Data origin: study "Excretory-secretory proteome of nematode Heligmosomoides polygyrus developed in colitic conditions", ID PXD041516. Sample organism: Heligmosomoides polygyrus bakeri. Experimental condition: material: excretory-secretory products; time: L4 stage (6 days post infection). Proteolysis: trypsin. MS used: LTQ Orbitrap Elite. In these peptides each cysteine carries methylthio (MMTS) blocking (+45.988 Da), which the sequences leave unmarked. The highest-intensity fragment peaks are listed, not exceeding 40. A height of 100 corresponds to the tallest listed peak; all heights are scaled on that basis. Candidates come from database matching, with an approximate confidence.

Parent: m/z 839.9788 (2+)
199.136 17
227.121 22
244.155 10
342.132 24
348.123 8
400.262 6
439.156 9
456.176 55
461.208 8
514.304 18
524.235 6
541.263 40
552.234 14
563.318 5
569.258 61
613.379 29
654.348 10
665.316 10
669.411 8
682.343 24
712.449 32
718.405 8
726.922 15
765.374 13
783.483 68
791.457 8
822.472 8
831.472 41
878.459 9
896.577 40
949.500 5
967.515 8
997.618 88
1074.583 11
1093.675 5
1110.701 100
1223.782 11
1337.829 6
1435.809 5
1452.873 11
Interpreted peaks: 400.262 is y3; 514.304 is y4; 613.379 is y5; 712.449 is y6; 783.483 is y7; 896.577 is y8; 997.618 is y9; 1110.701 is y10; 1223.782 is y11; 1337.829 is y12; 669.411 is y12++; 1452.873 is y13; 726.922 is y13++; 791.457 is y14++; 342.132 is b3; 456.176 is b4; 569.258 is b5; 682.343 is b6; 967.515 is b9; 1435.809 is b13; 718.405 is b13++; 1093.675 is y10-NH3; 552.234 is b5-NH3; 665.316 is b6-NH3; 765.374 is b7-H2O; 878.459 is b8-H2O; 949.500 is b9-H2O; 541.263 is a5; 654.348 is a6; 831.472 is prec-NH3++
Rank 1: PEDNILTLAVVNRPK, confident, 99%
Error: +1.0 ppm; Cleavages seen: 13 of 14; Peptide ends: one end was not made by the enzyme; Order not fixed by the main ion series: P14-K15